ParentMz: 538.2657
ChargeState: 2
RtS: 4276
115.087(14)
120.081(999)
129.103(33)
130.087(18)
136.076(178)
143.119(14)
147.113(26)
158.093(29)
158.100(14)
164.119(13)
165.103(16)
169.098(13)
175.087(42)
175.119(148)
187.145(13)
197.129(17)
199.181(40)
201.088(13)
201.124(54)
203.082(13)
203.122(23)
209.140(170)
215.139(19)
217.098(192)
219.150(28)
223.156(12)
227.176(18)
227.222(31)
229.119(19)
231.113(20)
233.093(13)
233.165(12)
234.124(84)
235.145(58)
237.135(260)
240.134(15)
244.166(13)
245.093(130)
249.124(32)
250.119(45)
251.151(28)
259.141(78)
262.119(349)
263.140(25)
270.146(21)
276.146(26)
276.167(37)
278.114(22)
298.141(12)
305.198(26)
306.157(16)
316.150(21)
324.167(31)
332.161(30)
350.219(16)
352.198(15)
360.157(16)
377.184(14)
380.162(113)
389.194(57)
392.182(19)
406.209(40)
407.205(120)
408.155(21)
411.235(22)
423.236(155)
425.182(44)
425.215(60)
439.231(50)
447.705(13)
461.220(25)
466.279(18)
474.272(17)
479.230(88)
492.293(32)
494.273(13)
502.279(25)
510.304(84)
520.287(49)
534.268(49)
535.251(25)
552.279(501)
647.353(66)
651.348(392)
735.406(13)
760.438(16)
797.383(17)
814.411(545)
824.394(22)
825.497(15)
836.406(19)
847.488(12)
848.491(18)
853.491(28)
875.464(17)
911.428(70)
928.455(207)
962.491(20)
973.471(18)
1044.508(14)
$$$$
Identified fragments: [(175.119, "y1"), (276.167, "y2"), (423.236, "y3"), (552.279, "y4"), (651.348, "y5"), (814.411, "y6"), (928.455, "y7"), (262.119, "b2"), (425.182, "b3"), (158.093, "y1-NH3"), (259.141, "y2-NH3"), (406.209, "y3-NH3"), (534.268, "y4-H2O"), (535.251, "y4-NH3"), (797.383, "y6-NH3"), (911.428, "y7-NH3"), (245.093, "b2-NH3"), (408.155, "b3-NH3"), (234.124, "a2"), (201.124, "internal-VE-CO"), (229.119, "internal-VE"), (231.113, "internal-FT-H2O"), (235.145, "internal-YV-CO"), (249.124, "internal-FT"), (250.119, "internal-NY-CO"), (263.140, "internal-YV"), (278.114, "internal-NY"), (377.184, "internal-NYV"), (392.182, "internal-YVE"), (120.081, "imm(F)"), (136.076, "imm(Y)")]
Shortlist: {"FNYVEFTR": "99%"}
Mods: none
Formula: C51H70N12O14
Calculated monoisotopic mass: 1074.5134 Da
Precursor mass error: +3.2 ppm
Explained intensity: 64%
Bonds covered: 7 of 7
Measured neutral mass: 1074.517 Da
Order taken from the database: none

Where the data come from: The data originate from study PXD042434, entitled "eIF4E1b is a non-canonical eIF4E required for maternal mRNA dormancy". Sample organism: Danio rerio. Cleavage enzyme: trypsin. Peptides were fragmented with HCD.